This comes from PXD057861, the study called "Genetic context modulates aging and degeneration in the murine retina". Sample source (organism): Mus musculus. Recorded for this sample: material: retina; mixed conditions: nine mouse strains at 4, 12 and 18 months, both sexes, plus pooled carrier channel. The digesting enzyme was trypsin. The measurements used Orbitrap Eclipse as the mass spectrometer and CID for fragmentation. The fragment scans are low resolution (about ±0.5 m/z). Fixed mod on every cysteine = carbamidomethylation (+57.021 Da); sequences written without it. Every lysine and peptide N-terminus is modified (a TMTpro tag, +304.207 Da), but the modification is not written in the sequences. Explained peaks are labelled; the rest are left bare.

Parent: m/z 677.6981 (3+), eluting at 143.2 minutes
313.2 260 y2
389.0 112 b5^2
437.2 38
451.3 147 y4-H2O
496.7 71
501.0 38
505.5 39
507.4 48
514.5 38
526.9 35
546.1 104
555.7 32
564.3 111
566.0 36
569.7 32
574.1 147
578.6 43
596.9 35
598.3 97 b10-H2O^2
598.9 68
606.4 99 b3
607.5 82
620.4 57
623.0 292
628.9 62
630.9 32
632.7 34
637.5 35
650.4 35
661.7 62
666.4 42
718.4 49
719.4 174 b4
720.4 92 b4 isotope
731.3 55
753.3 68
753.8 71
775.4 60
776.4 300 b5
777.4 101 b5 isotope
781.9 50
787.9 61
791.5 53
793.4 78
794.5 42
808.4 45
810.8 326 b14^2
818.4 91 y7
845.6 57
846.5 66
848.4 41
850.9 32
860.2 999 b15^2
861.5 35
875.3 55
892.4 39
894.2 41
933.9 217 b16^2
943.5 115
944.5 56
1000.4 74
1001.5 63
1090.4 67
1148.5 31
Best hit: STILGPPGSVYEGGVFF, probable
Modifications: only the fixed ones | Calculated monoisotopic mass: 2030.0685 Da | Precursor error: +1.9 ppm | Backbone bonds with an ion: 7 of 16 | Neutral mass: 2030.072 Da